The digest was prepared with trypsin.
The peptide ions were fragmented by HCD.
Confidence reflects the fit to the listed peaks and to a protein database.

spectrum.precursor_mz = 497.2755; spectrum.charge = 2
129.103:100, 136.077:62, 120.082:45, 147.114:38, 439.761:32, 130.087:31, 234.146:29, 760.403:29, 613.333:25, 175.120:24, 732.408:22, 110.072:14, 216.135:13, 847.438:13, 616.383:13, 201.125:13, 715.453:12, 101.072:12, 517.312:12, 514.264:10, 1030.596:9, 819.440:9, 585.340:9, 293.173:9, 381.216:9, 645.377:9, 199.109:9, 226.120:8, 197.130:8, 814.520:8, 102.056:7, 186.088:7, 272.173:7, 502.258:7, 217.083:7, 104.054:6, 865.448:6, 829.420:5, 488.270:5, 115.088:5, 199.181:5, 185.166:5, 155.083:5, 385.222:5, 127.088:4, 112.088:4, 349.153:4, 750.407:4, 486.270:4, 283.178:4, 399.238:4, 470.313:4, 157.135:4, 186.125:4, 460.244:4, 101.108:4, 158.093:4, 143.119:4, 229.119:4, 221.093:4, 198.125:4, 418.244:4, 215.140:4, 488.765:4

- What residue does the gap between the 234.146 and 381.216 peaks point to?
  They sit 147.070 apart, and that matches phenylalanine (F) (residue mass 147.068).

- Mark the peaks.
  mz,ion
147.114,y1
234.146,y2
381.216,y3
439.761,y7^2
229.119,b2
385.222,b3
514.264,b4
613.333,b5
760.403,b6
847.438,b7
129.103,y1-H2O
130.087,y1-NH3
216.135,y2-H2O
829.420,b7-H2O
201.125,a2
486.270,a4
585.340,a5
732.408,a6
819.440,a7
488.270,p-H2O^2
488.765,p-NH3^2
399.238,internal-LRE
101.108,imm. K
102.056,imm. E
112.088,imm. R-NH3
120.082,imm. F

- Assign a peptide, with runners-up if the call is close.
  DLREVFSK (99%)

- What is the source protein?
  Transformer-2 protein homolog beta (TRA2B, P62995), residues 133 to 140.